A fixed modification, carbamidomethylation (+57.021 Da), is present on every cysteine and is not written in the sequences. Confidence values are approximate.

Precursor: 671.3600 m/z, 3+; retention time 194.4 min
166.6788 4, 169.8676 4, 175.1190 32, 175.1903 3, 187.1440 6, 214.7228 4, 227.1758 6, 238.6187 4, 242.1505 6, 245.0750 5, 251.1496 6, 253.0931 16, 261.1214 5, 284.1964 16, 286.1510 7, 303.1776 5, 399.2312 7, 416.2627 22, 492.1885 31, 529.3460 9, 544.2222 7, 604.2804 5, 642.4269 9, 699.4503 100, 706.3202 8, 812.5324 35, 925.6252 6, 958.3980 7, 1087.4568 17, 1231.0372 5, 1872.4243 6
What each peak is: 175.1190 = y(1), 303.1776 = y(2), 416.2627 = y(3), 529.3460 = y(4), 642.4269 = y(5), 699.4503 = y(6), 812.5324 = y(7), 925.6252 = y(8), 492.1885 = b(3), 706.3202 = b(5), 958.3980 = b(7), 1087.4568 = b(8), 544.2222 = b(8)²⁺, 286.1510 = y(2)-NH3, 399.2312 = y(3)-NH3, 227.1758 = LI internal, 242.1505 = LQ internal, 245.0750 = DE internal, 251.1496 = HL internal, 253.0931 = HD internal, 284.1964 = LIG internal
Candidate: [+27.9949]-YYHLTHDELIGLLLQR
Confidence in the match: 0.90
Elemental formula: C93H142N24O26
Calculated mass: 2011.0527 Da
Precursor mass error: +2.7 ppm
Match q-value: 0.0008
Protein: Rab11 family-interacting protein 5 (Rab11fip5, Q8R361)
Taxon: Mus musculus
Residues the ladder does not order: Y1-H3, L4-T5, H6-D7

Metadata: Taxonomy: Mus musculus. The proteins had been digested by trypsin. Spectra were acquired by HCD fragmentation; the instrument was Q Exactive.